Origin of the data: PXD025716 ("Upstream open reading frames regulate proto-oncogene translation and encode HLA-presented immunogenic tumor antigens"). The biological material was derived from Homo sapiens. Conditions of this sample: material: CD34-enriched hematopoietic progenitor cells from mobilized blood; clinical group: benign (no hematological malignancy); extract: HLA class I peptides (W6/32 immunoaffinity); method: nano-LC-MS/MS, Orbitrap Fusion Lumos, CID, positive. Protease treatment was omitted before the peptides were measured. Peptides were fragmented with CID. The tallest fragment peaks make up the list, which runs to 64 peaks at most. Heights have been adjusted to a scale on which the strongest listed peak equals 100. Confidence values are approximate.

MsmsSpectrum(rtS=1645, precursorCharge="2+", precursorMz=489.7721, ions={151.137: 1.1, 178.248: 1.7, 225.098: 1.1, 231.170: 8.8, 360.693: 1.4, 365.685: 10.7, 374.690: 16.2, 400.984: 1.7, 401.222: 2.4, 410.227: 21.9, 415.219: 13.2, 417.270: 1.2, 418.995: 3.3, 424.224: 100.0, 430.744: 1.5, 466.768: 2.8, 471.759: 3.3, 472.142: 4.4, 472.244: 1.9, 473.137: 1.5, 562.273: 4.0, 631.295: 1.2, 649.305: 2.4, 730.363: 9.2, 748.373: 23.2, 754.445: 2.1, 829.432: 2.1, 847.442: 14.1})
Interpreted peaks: 231.170 = y2 +VI; 417.270 = y4 +SV; 754.445 = y7 +THV; 225.098 = b2 +SH; 562.273 = b5 +THV; 649.305 = b6 +S; 748.373 = b7 +V; 374.690 = b7^2; 847.442 = b8 +V; 424.224 = b8^2; 631.295 = b6-H2O; 730.363 = b7-H2O; 365.685 = b7-H2O^2; 829.432 = b8-H2O; 415.219 = b8-H2O^2
Rank 1: SHTHVSVVI (confidence 99%)
Formula: C43H71N13O13; Calculated monoisotopic mass: 977.5294 Da; Intensity explained: 81%; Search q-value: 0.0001; Measured neutral mass: 977.530 Da